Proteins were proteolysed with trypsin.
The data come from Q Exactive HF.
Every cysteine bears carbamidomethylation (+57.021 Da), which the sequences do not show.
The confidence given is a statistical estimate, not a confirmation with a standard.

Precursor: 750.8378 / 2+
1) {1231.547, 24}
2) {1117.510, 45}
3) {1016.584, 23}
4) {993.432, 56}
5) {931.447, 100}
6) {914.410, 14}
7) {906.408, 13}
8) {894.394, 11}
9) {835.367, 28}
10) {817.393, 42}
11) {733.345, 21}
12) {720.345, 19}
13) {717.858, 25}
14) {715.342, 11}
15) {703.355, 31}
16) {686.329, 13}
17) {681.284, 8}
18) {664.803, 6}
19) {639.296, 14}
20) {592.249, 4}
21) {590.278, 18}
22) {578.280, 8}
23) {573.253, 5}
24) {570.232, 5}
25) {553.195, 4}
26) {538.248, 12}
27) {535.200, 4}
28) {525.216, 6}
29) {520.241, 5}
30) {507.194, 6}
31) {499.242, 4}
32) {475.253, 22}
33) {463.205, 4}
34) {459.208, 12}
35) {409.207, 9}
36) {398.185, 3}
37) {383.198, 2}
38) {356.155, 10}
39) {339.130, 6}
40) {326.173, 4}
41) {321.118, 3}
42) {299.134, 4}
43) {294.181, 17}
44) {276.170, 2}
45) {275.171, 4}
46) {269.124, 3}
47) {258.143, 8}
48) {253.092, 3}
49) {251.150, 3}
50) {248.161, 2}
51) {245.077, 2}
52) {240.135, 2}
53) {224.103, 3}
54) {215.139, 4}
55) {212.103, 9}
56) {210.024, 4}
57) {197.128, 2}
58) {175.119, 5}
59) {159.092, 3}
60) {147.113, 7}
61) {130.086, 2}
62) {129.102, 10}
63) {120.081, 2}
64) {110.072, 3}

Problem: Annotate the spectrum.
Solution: {"y_1 +K": 147.113, "y_2 +Q": 275.171, "y_4 +EA": 475.253, "y_5 +D": 590.278, "y_6 +L": 703.355, "y_7 +N": 817.393, "y_7^2": 409.207, "y_8 +N": 931.447, "y_9 +W": 1117.510, "y_10 +N": 1231.547, "y_11^2 +P": 664.803, "b_5": 570.232, "y_1-18": 129.102, "y_1-17": 130.086, "y_2-17": 258.143, "y_5-17": 573.253, "y_6-17": 686.329, "y_8-17": 914.410, "b_5-17": 553.195, "int. PN": 212.103, "int. DE": 245.077, "int. GPN": 269.124, "imm W": 159.092}

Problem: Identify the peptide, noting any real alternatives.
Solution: DGPNWNNLDEAQK
Estimated probability: 0.99

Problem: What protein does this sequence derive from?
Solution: oligopeptidase A (PPAR00522_LOCUS4570, A0A7S0UST3, Polytomella parva), residues 200 to 212.

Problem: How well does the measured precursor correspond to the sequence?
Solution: The computed m/z is 750.8393; the error is therefore -2.0 ppm.